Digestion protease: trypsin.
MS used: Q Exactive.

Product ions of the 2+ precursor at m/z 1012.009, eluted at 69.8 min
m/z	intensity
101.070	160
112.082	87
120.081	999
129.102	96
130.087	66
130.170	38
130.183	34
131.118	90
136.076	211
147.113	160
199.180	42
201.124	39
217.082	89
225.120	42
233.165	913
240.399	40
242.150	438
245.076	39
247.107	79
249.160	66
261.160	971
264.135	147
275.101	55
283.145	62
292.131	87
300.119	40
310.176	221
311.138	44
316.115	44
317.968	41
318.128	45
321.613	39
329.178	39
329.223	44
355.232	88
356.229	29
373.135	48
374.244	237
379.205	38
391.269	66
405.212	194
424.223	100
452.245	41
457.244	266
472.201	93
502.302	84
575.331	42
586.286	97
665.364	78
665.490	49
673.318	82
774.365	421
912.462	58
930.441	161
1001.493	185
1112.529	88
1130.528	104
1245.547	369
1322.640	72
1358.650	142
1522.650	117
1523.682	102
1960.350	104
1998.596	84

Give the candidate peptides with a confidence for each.
FLLQYIDEAGVTSEFYK
How sure: almost certain, 99%
Runners-up: none

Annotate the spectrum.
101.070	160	Q immonium
112.082	87	none
120.081	999	F immonium
129.102	96	y1-H2O
130.087	66	y1-NH3
130.170	38	none
130.183	34	none
131.118	90	none
136.076	211	Y immonium
147.113	160	y1
199.180	42	none
201.124	39	internal-VT
217.082	89	internal-SE
225.120	42	none
233.165	913	a2
240.399	40	none
242.150	438	internal-LQ
245.076	39	internal-DE
247.107	79	none
249.160	66	none
261.160	971	b2
264.135	147	internal-QY-CO
275.101	55	none
283.145	62	internal-FY-CO
292.131	87	internal-QY
300.119	40	internal-TSE-H2O
310.176	221	y2
311.138	44	internal-FY
316.115	44	internal-DEA
317.968	41	none
318.128	45	internal-TSE
321.613	39	none
329.178	39	none
329.223	44	none
355.232	88	internal-LLQ
356.229	29	b3-H2O
373.135	48	internal-DEAG
374.244	237	b3
379.205	38	none
391.269	66	none
405.212	194	internal-LQY
424.223	100	none
452.245	41	none
457.244	266	y3
472.201	93	none
502.302	84	b4
575.331	42	none
586.286	97	y4
665.364	78	b5
665.490	49	none
673.318	82	y5
774.365	421	y6
912.462	58	none
930.441	161	none
1001.493	185	y9
1112.529	88	y10-H2O
1130.528	104	y10
1245.547	369	none
1322.640	72	none
1358.650	142	y12
1522.650	117	none
1523.682	102	none
1960.350	104	none
1998.596	84	none

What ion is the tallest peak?
That's F immonium at m/z 120.081, in other words the immonium ion of phenylalanine.

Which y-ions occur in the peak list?
y1, y2, y3, y4, y5, y6, y9, y10 and y12.

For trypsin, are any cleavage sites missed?
The peptide contains none.